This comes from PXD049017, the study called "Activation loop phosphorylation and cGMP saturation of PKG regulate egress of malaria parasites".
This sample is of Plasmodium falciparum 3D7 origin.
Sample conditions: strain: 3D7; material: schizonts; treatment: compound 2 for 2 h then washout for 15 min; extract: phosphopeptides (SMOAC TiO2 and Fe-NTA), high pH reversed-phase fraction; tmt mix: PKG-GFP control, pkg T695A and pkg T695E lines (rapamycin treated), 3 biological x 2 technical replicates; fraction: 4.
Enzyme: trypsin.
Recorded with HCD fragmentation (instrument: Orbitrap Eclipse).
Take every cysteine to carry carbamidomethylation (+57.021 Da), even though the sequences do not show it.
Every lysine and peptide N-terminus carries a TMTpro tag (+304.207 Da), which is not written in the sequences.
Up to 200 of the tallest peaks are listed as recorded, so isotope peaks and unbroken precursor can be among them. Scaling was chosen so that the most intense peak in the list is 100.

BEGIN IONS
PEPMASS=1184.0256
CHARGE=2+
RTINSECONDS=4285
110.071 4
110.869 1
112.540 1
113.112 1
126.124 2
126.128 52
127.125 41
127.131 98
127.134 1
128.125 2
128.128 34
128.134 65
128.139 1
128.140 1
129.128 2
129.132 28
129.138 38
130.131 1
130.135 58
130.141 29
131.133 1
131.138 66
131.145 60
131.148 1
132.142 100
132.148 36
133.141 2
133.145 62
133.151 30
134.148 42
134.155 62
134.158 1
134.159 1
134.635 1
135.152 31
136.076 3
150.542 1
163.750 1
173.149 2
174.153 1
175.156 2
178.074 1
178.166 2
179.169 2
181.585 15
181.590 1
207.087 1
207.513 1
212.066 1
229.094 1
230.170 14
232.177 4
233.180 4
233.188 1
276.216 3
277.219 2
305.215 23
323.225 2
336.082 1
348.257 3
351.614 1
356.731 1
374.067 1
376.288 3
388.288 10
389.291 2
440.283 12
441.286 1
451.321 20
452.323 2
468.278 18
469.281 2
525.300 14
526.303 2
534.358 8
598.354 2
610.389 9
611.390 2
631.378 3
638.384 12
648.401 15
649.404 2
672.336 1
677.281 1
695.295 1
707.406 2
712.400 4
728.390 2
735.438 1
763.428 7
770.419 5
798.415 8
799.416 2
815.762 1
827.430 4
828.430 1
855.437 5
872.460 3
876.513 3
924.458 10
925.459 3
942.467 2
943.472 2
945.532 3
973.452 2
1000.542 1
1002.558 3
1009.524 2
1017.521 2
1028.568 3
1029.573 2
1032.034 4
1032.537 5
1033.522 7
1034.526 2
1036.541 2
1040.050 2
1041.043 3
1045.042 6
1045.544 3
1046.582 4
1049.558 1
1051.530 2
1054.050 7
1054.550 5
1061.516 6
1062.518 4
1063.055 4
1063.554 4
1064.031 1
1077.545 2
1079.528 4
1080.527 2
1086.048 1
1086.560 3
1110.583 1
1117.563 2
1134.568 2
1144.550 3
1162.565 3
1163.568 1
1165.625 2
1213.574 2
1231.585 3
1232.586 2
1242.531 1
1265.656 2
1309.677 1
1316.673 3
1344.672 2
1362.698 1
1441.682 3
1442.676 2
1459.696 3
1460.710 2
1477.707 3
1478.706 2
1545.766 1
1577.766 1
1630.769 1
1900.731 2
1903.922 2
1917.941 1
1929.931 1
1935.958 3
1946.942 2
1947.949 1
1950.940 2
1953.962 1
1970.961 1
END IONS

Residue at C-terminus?
Lysine, written K.

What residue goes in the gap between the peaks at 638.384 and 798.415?
A residue mass of 160.031, that of cysteine (C) with carbamidomethylation, matches the observed gap of 160.031.

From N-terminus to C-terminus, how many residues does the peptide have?
14 amino acid residues.

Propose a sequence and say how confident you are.
YGLCGSHT(+79.97)S(+79.97)IDNM(+15.99)K
Assignment confidence: 85%
Other possibilities: YGLCGS(+79.97)HTS(+79.97)IDNM(+15.99)K (confidence 15%)
The doubt is over which residue is modified.

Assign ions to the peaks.
132.14 is reporter ion; 127.13 is reporter ion; 131.14 is reporter ion; 128.13 is reporter ion; 134.16 is reporter ion; 133.15 is reporter ion; 131.15 is reporter ion; 130.14 is reporter ion; 126.13 is reporter ion; 134.15 is reporter ion; 127.13 is reporter ion; 129.14 is reporter ion; 132.15 is reporter ion; 128.13 is reporter ion; 135.15 is reporter ion; 133.15 is reporter ion; 130.14 is reporter ion; 129.13 is reporter ion; 305.22 is cleaved tag; 451.32 is y1; 468.28 is b1; 648.40 is y3-CH4SO; 525.30 is b2; 638.38 is b3; 440.28 is a1; 924.46 is b6-H2O; 610.39 is a3; 798.42 is b4; 534.36 is y2-CH4SO; 763.43 is y4-CH4SO; 1061.52 is b7-H2O; 855.44 is b5; 770.42 is a4; 1079.53 is b7; 1062.52 is b7-H2O iso1; 712.40 is y3; 827.43 is y4; 110.07 is H immonium; 876.51 is y5-CH4SO; 1162.57 is b8-H3PO4; 925.46 is b6-H2O iso1; 136.08 is Y immonium; 611.39 is a3 iso1; 526.30 is b2 iso1; 1080.53 is b7 iso1; 133.14 is reporter ion; 1009.52 is y6-H3PO4; 942.47 is b6; 128.13 is reporter ion; 943.47 is b6 iso1; 126.12 is reporter ion; 469.28 is b1 iso1; 452.32 is y1 iso1; 129.13 is reporter ion; 1051.53 is a7; 649.40 is y3-CH4SO iso1; 598.35 is y2; 799.42 is b4 iso1; 128.14 is reporter ion; 130.13 is reporter ion; 127.13 is reporter ion; 1242.53 is b8-H2O; 441.29 is a1 iso1; 1163.57 is b8-H3PO4 iso1; 131.13 is reporter ion; 828.43 is y4 iso1; 134.16 is reporter ion; 128.14 is reporter ion; 131.15 is reporter ion; 134.16 is reporter ion

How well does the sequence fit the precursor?
The mass error is +1.4 ppm, as the calculated m/z is 1184.0240.

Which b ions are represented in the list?
b1, b2, b3, b4, b5, b6 and b7.

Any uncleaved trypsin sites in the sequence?
None.

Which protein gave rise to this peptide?
Kinesin-13, putative (PF3D7_1245100, Q8I4Y0), residues 922 to 935.